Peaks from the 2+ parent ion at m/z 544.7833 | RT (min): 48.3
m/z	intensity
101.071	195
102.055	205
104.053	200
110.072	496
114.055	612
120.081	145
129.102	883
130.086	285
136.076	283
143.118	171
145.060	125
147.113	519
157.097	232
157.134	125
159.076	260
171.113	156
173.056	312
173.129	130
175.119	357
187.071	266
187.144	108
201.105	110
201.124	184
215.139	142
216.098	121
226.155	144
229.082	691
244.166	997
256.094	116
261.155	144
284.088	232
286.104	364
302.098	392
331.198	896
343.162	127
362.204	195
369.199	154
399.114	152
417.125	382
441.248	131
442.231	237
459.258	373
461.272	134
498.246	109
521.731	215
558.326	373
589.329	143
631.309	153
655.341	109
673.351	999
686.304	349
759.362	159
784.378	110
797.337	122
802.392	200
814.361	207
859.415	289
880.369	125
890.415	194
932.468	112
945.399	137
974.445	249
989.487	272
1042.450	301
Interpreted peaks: 147.113 y_1+ +K | 261.155 y_3+ +GG | 362.204 y_4+ +T | 461.272 y_5+ +V | 589.329 y_6+ +Q | 932.468 y_9+ +DDI | 989.487 y_10+ +G | 157.097 b_2+ +VG | 130.086 y_1-NH3+ | 129.102 a_2+ | 101.071 immonium Q
Candidates: {"VGDDIQVTGGK": "very strong"}
Mods: none
Molecular formula: C45H77N13O18
Bonds covered: 7 of 10
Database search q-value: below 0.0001
From protein: Death domain-containing protein (DPMN_082918, A0A9D3Y7S0)
Protein positions: 425-435
Precursor neutral mass: 1087.552 Da
Order not shown by the fragments: D3-I5

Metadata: The sample analysed here came from Dreissena rostriformis bugensis. Digestive gland lysed in urea/thiourea/CHAPS buffer, sonicated, reduced, alkylated and trypsin-digested in solution; nano-LC on PepMap C18 (50 cm) with 170 min gradient; Q Exactive HF-X data-dependent acquisition, top 15. Experimental condition: material: digestive gland. Proteins were cut into peptides with trypsin. The mass spectrometer was Q Exactive HF-X.